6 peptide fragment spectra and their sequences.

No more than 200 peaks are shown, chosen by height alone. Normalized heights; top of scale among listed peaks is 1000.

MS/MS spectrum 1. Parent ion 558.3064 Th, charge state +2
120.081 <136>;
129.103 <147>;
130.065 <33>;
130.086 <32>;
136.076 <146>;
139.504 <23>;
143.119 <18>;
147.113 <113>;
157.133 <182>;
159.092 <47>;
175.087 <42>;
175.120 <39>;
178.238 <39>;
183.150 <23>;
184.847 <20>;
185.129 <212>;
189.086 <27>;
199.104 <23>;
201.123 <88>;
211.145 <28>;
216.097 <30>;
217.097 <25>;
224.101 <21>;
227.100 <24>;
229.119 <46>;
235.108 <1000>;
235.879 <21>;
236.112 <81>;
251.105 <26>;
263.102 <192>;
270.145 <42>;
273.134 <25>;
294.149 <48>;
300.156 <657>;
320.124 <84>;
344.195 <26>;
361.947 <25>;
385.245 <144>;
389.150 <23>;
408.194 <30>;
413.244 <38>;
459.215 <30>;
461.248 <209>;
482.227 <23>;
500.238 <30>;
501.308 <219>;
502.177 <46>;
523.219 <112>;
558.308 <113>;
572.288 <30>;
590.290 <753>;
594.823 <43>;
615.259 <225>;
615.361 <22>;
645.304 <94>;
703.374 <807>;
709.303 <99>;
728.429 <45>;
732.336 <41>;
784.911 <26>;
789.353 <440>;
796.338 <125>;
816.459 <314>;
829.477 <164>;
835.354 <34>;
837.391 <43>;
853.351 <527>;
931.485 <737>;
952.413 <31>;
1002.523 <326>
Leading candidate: LADLIESQAR (99%)
Bonds covered: 7 of 9
Taxon: Trichoplusia ni
Precursor neutral mass: 1114.598 Da
Identified fragments:
ion	m/z
a2	157.13
y1	175.12
b2	185.13
internal DL-CO	201.12
internal SQ	216.10
internal DL	229.12
b3	300.16
a4	385.25
b4	413.24
y4	461.25
prec^2	558.31
y5	590.29
y6	703.37
y7	816.46
y8	931.49
y9	1002.52

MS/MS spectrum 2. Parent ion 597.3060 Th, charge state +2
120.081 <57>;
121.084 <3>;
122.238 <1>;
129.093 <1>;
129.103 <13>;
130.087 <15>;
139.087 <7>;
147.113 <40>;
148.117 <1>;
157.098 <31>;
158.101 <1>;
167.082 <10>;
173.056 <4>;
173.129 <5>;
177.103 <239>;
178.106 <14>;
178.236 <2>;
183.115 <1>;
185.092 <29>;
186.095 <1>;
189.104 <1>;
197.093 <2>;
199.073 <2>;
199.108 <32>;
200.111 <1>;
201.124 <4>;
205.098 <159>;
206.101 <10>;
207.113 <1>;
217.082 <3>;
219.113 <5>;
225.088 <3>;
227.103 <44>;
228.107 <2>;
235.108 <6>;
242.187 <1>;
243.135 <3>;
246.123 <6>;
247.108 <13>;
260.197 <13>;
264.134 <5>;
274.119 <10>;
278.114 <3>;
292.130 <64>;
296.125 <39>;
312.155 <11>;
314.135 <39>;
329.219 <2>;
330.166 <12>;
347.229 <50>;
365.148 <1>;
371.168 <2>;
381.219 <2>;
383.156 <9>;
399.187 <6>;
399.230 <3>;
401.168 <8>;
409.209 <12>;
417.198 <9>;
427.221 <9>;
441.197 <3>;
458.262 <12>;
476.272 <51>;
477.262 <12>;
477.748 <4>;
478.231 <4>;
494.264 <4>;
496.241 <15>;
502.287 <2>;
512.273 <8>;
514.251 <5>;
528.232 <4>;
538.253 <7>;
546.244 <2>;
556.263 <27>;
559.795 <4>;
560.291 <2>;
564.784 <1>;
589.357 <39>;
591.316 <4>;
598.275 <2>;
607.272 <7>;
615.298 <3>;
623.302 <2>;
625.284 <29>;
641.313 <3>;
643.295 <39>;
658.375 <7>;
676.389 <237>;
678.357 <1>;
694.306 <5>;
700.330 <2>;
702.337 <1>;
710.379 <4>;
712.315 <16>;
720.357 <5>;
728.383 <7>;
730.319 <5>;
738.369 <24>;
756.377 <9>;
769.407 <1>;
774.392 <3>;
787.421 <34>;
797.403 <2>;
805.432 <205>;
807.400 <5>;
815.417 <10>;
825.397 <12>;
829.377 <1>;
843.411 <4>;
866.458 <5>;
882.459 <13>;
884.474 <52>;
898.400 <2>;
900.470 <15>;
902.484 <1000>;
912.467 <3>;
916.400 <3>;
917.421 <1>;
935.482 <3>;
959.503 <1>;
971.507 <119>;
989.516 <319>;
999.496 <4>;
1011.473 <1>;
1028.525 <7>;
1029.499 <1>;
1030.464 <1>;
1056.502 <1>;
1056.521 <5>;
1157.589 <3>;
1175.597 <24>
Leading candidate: GFSPESIESIK (99%)
Bonds covered: 9 of 10
Taxon: Trichoplusia ni
Precursor neutral mass: 1192.597 Da
Identified fragments:
ion	m/z
imm. F	120.08
imm. F+i	121.08
y1-H2O	129.10
y1-NH3	130.09
y1	147.11
y1+i	148.12
internal SP-CO	157.10
internal SP-CO+i	158.10
internal SP-H2O	167.08
internal SI-CO	173.13
a2	177.10
a2+i	178.11
internal SI-H2O	183.12
internal SP	185.09
internal SP+i	186.10
internal ES-H2O	199.07
internal PE-CO	199.11
internal PE-CO+i	200.11
internal SI	201.12
b2	205.10
b2+i	206.10
internal FS-CO	207.11
internal ES	217.08
internal PE	227.10
internal PE+i	228.11
internal FS	235.11
y2-H2O	242.19
internal IE	243.14
y2	260.20
a3	264.13
b3-H2O	274.12
b3	292.13
internal SPE-H2O	296.13
internal ESI-H2O	312.16
internal SPE	314.14
y3-H2O	329.22
internal ESI	330.17
y3	347.23
b4-H2O	371.17
internal SPES	401.17
internal SIES	417.20
internal PESI	427.22
y4-H2O	458.26
y4	476.27
internal PESIE	556.26
y10-H2O^2	559.80
y5	589.36
internal PESIES	643.30
y6-H2O	658.38
y6	676.39
b7-H2O	700.33
y7-H2O	787.42
y7	805.43
b8-H2O	829.38
y8-H2O	884.47
y8	902.48
b9-H2O	916.40
y9-H2O	971.51
y9	989.52
b10-H2O	1029.50

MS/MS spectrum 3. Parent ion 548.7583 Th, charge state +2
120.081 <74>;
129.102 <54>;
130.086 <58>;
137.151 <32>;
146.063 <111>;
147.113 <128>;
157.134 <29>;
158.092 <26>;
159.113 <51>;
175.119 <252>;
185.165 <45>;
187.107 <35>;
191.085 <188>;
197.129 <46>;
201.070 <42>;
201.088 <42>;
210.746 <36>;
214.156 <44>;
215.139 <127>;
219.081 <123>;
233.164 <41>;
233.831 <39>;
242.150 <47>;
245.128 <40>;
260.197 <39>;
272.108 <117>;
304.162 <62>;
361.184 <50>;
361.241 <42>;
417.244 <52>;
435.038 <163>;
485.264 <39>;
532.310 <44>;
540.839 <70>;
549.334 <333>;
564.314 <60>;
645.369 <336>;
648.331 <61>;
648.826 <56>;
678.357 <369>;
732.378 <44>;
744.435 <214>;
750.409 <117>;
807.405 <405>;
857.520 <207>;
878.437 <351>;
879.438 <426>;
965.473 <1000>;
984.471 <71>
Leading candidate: MSAENFLER (99%)
Bonds covered: 8 of 8
Taxon: Trichoplusia ni
Precursor neutral mass: 1095.502 Da
Identified fragments:
ion	m/z
imm. F	120.08
y1-NH3	158.09
y1	175.12
a2	191.09
b2-H2O	201.07
internal AE	201.09
b2	219.08
b3-H2O	272.11
y2	304.16
y3	417.24
y4	564.31
y5	678.36
y6	807.41
y7	878.44
y8	965.47

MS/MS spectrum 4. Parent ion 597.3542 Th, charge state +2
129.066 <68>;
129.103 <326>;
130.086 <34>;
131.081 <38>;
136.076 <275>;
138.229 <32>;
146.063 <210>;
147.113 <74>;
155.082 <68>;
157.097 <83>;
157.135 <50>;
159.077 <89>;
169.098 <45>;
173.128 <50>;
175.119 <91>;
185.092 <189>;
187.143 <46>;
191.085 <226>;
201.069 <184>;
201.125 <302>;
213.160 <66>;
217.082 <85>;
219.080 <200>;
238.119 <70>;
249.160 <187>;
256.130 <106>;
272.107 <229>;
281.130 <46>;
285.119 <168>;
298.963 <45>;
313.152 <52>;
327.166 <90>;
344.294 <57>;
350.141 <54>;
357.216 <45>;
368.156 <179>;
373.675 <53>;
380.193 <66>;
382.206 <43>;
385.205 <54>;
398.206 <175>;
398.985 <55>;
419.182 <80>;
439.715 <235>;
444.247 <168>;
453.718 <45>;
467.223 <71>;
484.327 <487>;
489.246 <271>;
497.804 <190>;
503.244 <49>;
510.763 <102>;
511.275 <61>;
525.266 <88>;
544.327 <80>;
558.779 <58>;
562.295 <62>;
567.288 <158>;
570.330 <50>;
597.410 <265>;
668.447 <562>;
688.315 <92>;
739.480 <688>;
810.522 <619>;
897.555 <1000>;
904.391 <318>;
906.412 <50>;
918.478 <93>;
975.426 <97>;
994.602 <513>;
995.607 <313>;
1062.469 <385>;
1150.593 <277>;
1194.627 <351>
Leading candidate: GAAPSAAALPVLR (99%)
Bonds covered: 8 of 12
Taxon: Trichoplusia ni
Precursor neutral mass: 1192.694 Da
Identified fragments:
ion	m/z
b2	129.07
y1	175.12
internal APS-H2O	238.12
internal APS	256.13
internal AAPS	327.17
internal PSAAA	398.21
y4	484.33
y10^2	497.80
y6	668.45
y7	739.48
y8	810.52
y9	897.56
y10	994.60
y10+i	995.61

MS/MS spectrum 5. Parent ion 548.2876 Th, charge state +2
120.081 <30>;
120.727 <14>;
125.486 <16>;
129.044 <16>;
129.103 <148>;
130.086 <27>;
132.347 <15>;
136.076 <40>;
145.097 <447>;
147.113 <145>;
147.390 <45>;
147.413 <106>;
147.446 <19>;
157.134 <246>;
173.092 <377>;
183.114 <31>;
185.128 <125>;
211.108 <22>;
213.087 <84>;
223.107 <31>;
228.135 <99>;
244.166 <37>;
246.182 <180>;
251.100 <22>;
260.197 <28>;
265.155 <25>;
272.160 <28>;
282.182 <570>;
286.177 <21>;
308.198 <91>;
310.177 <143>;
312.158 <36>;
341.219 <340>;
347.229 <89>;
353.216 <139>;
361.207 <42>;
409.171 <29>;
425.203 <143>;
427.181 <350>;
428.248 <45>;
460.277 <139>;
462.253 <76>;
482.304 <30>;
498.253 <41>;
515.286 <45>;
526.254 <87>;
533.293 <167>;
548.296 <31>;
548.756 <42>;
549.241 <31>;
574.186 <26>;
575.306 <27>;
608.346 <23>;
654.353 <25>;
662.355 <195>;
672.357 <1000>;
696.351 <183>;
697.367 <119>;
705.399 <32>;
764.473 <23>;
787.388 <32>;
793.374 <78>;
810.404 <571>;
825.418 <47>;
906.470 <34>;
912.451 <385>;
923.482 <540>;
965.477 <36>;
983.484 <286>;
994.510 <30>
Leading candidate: TALNYADSLK (99%)
Bonds covered: 8 of 9
Precursor neutral mass: 1094.561 Da
Identified fragments:
ion	m/z
y1-H2O	129.10
y1-NH3	130.09
imm. Y	136.08
a2	145.10
y1	147.11
b2	173.09
y2	260.20
b3	286.18
y3	347.23
y4	462.25
y5-H2O	515.29
y5	533.29
y6	696.35
y7-NH3	793.37
y7	810.40
y8	923.48

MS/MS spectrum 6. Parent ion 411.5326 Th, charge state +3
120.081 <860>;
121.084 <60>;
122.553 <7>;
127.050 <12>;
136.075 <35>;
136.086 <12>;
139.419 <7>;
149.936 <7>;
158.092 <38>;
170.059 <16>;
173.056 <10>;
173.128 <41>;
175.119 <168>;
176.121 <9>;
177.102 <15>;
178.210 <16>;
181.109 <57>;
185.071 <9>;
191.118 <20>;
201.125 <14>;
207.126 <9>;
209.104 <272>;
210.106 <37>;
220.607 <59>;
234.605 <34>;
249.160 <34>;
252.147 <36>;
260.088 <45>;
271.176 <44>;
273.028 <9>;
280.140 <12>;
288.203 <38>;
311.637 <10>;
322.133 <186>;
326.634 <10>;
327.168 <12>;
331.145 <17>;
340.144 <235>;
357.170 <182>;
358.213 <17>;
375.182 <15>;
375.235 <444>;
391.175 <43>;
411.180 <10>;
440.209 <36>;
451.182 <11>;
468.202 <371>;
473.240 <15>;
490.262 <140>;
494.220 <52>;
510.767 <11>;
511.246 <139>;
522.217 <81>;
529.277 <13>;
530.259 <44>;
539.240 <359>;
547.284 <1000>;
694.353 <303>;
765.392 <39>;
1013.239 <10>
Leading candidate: HAMQAFGDSLR (99%)
Bonds covered: 9 of 10
Precursor neutral mass: 1231.576 Da
Identified fragments:
ion	m/z
imm. F	120.08
imm. F+i	121.08
y1-NH3	158.09
internal GD	173.06
internal SL-CO	173.13
y1	175.12
y1+i	176.12
a2	181.11
internal SL	201.13
b2	209.10
b2+i	210.11
b4^2	234.61
internal GDS	260.09
y2-NH3	271.18
y2	288.20
b3-H2O	322.13
internal AMQ	331.15
b3	340.14
y3	375.24
a4	440.21
b4	468.20
y4-NH3	473.24
y4	490.26
a5	511.25
b5-NH3	522.22
y5-H2O	529.28
y5-NH3	530.26
b5	539.24
y5	547.28
y6	694.35
y7	765.39

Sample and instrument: Species listed for the study: Spodoptera frugiperda and Trichoplusia ni. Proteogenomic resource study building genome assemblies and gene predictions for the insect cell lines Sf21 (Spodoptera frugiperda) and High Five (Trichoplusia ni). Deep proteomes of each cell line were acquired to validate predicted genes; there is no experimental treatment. The digestion used trypsin. Note that fragments of known charge are reported as if singly charged.